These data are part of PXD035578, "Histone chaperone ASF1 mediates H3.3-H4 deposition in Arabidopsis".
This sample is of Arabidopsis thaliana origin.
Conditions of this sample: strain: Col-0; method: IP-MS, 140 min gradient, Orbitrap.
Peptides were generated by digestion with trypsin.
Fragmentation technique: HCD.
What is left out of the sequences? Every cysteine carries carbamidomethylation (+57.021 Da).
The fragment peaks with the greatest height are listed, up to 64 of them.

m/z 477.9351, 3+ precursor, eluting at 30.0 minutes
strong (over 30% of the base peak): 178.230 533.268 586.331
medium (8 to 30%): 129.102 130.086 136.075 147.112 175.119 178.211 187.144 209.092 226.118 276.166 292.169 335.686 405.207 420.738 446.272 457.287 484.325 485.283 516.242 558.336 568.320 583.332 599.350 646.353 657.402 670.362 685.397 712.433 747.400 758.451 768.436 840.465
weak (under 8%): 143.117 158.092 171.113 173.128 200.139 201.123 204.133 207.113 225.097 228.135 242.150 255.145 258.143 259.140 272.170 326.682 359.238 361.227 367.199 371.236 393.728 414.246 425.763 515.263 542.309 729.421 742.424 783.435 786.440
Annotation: y1 175.119, y2 276.166, y3 405.207, y4 533.268, y5 646.353, y6 747.400, b4 414.246, b5 485.283, b6 586.331, b7 685.397, b8 786.440, b8 2+ 393.728, y1-NH3 158.092, y2-NH3 259.140, y4-H2O 515.263, y4-NH3 516.242, b6-H2O 568.320, b8-H2O 768.436, a5 457.287, a6 558.336, a7 657.402, a8 758.451, internal LSG 258.143
Best hit: RLSGATVTIQETR
Match confidence: very high
Could also be: none
Theoretical neutral mass: 1430.7841 Da; Precursor error: -0.5 ppm; Intensity explained: 39%; Bonds covered: 9 of 12; Neutral mass: 1430.783 Da; Residues whose order the peaks leave open: R1-G4